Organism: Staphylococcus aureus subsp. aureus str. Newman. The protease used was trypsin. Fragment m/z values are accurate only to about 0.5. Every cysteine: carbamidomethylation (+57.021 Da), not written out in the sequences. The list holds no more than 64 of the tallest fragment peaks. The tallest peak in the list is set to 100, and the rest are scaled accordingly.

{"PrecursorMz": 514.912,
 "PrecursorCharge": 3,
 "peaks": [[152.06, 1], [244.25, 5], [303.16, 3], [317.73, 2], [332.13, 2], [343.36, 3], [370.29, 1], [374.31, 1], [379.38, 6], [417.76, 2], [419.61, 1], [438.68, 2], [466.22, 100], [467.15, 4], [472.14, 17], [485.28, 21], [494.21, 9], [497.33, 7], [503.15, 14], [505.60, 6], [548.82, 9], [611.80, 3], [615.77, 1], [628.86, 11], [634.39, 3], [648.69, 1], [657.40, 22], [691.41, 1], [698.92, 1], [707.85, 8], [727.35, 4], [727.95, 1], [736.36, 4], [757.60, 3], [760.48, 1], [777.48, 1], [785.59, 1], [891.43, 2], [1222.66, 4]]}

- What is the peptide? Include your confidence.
  AGTGCYVSISEDKR
Confidence: firm, 99%
Could also be: n/a

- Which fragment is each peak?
  y(2) +KR 303.16; y(5) +SED 634.39; y(5)++ 317.73; y(7)++ +SI 417.76; y(9)++ +YV 548.82; y(10)++ +C 628.86; y(11)++ +G 657.40; y(11)+++ 438.68; y(12)++ +T 707.85; y(12)+++ 472.14; y(13)++ +G 736.36; y(12)-H2O+++ 466.22; y(13)-H2O++ 727.35; y(13)-H2O+++ 485.28; b(12)-H2O++ 611.80